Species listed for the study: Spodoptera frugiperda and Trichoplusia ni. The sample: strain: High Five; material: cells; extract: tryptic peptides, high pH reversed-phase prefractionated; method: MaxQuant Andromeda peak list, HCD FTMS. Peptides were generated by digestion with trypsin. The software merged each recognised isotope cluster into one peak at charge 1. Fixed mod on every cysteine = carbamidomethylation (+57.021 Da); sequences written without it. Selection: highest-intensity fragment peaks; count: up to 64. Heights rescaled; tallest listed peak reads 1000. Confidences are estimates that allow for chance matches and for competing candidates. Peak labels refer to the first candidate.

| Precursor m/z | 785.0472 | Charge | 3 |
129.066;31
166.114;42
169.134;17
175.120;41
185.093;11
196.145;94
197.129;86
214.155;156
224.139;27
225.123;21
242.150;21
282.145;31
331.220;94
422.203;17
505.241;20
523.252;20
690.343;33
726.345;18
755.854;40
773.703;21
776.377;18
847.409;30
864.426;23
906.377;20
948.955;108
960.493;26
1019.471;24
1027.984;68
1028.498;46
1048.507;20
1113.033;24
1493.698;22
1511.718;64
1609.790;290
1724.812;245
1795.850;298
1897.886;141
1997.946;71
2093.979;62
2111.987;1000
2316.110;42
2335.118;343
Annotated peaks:
  175.12 y1
  331.22 y2
  166.11 y2++
  864.43 y7
  690.34 y11++
  755.85 y12++
  1609.79 y13
  1724.81 y14
  1795.85 y15
  948.96 y16++
  1997.95 y17
  1027.98 y18++
  2111.99 y19
  1113.03 y20++
  242.15 b2
  776.38 y6-NH3
  847.41 y7-NH3
  960.49 y8-NH3
  1493.70 y12-NH3
  1019.47 y18-NH3++
  2093.98 y19-H2O
  224.14 b2-H2O
  225.12 b2-NH3
  282.15 b3-NH3
  726.35 b8-H2O
  214.16 a2
Assignment: QIGGTTADVMCEILAFEADRR (99%)
PTMs: only the fixed ones
Molecular formula: C98H161N29O34S2
Precursor error: -0.2 ppm
Explained intensity: 74%
Bonds covered: 13 of 20
From protein: V-type proton ATPase subunit (LOC113493473, A0A7E5VG43)
Location: 196-216
Organism: Trichoplusia ni
Measured neutral mass: 2352.120 Da
Order not fixed by the main ion series: C11-L14, A15-D19